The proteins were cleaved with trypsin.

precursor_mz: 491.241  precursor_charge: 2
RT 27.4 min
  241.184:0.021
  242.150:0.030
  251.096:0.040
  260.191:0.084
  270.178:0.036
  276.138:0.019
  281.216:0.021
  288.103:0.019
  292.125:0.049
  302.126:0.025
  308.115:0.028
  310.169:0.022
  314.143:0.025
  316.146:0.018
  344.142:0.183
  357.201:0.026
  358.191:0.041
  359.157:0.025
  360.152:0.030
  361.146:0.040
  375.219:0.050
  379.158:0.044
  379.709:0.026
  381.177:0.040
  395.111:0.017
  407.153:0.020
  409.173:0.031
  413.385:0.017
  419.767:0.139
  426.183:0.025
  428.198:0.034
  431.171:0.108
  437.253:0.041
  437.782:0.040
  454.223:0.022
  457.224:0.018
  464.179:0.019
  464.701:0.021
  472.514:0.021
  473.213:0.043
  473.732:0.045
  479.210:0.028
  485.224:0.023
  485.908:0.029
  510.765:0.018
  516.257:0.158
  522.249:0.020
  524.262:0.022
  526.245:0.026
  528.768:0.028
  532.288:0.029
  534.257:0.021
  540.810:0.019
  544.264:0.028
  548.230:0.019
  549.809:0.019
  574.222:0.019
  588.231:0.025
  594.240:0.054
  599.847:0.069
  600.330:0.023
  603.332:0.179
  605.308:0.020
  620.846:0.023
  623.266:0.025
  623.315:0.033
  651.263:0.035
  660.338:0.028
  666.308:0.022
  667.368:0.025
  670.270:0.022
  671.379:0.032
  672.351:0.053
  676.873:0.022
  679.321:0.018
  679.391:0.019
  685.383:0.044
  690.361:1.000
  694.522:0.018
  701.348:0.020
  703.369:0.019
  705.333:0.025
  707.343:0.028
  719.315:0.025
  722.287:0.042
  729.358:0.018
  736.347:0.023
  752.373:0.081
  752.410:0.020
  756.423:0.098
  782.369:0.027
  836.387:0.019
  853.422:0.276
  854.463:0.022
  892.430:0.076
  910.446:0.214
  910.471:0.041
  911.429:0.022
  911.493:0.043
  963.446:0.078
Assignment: AGYSLDDIK (99%)
Modifications: none
Elemental formula: C43H68N10O16
Calculated monoisotopic mass: 980.4815 Da
Intensity explained: 50%
Order taken from the database: L5-D6, I8-K9
Marked peaks:
260.191	y2
292.125	b3
316.146	internal SLD
344.142	internal LDD
358.191	y3-NH3
361.146	b4-H2O
375.219	y3
379.158	b4
431.171	internal SLDD
457.224	internal LDDI
473.213	y4-NH3
479.210	internal YSLD
603.332	y5
672.351	y6-H2O
690.361	y6
722.287	b7
836.387	y7-NH3
853.422	y7
892.430	y8-H2O
910.446	y8